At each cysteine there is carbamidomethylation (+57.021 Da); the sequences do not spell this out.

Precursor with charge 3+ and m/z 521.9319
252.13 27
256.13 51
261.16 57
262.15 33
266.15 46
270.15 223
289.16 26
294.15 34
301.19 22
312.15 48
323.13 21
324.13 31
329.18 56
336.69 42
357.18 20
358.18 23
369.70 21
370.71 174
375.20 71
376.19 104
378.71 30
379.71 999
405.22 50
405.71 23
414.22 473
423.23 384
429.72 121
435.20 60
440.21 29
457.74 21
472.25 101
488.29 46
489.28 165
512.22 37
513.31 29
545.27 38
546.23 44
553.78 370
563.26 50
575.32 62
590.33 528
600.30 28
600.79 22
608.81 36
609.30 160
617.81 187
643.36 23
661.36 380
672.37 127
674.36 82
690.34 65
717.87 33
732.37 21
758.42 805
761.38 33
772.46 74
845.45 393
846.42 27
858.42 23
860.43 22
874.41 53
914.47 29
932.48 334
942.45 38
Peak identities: y2 +NK 261.16, y3 +N 375.20, y4 +I 488.29, y5 +S 575.32, y6 +P 672.37, y6^2+ 336.69, y8^2+ +RD 472.25, y9^2+ +Y 553.78, y10^2+ +Q 617.81, y11^2+ +L 674.36, y12^2+ +S 717.87, y3-17 358.18, y9-17^2+ 545.27, y10-18^2+ 608.81, y10-17^2+ 609.30, b3-18 312.15, b4-18 440.21, b7-18 874.41, int SLQ 329.18, int YRD 435.20, int QYRD 563.26
Candidate sequences: {"ESLQYRDPSINNK": "secure"}
Modifications: none
Monoisotopic mass: 1562.7689 Da
Error: +3.2 ppm
Share of listed intensity explained: 22%
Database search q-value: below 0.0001
Protein: Calcineurin-like phosphoesterase domain-containing protein (MXAN_4186, Q1D4R2)
Species: Myxococcus xanthus
Observed mass: 1562.774 Da

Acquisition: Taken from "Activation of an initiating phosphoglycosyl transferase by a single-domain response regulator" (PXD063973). Sample organism: Myxococcus xanthus DK 1622. Experimental condition: strain: DK1622 background; material: cells. The peptides come from proteins digested with trypsin. Note that the data were acquired on Orbitrap Exploris 480 with HCD fragmentation.